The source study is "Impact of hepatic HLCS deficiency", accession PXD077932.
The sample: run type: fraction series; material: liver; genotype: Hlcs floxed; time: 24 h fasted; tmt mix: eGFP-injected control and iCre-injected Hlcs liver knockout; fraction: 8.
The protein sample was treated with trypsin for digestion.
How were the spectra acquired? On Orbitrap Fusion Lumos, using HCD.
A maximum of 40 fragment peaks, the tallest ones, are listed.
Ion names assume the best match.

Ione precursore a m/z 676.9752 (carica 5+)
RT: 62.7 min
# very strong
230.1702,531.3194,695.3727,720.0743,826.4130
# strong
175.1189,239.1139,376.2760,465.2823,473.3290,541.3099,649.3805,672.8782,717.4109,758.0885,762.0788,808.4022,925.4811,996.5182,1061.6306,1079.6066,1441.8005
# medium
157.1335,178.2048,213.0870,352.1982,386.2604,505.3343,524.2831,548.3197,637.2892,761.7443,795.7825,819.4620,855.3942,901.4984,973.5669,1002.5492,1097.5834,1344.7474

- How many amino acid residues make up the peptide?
  Residues: 26.

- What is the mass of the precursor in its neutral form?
  3379.840 Da = 5 × (m/z − 1.00728).

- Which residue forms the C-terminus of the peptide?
  R, that is, arginine.

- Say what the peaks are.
  175.1189 → y(1)+ +R
541.3099 → y(5)+
1061.6306 → y(7)+ +YK(tmt)
531.3194 → y(7)++
1344.7474 → y(10)+ +PAD
672.8782 → y(10)++
1441.8005 → y(11)+ +P
973.5669 → y(13)++ +FK(tmt)
649.3805 → y(13)+++
1079.6066 → y(15)++ +PD
720.0743 → y(15)+++
758.0885 → y(16)+++ +N
795.7825 → y(17)+++ +L
819.4620 → y(18)+++ +A
239.1139 → b(2)+ +HT
352.1982 → b(3)+ +L
465.2823 → b(4)+ +I
695.3727 → b(6)+ +TE
826.4130 → b(7)+ +M
925.4811 → b(8)+ +V
996.5182 → b(9)+ +A
524.2831 → y(5)-NH3+
548.3197 → b(5)-H2O+
808.4022 → b(7)-H2O+
213.0870 → PD internal
505.3343 → FK(tmt) internal
717.4109 → PDFK(tmt) internal
901.4984 → PPADYK(tmt) internal
230.1702 → tag ion

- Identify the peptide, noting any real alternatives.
  HTLITEMVALNPDFK(tmt)PPADYK(tmt)PPATR, 99%

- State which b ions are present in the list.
  b2, b3, b4, b6, b7, b8 and b9.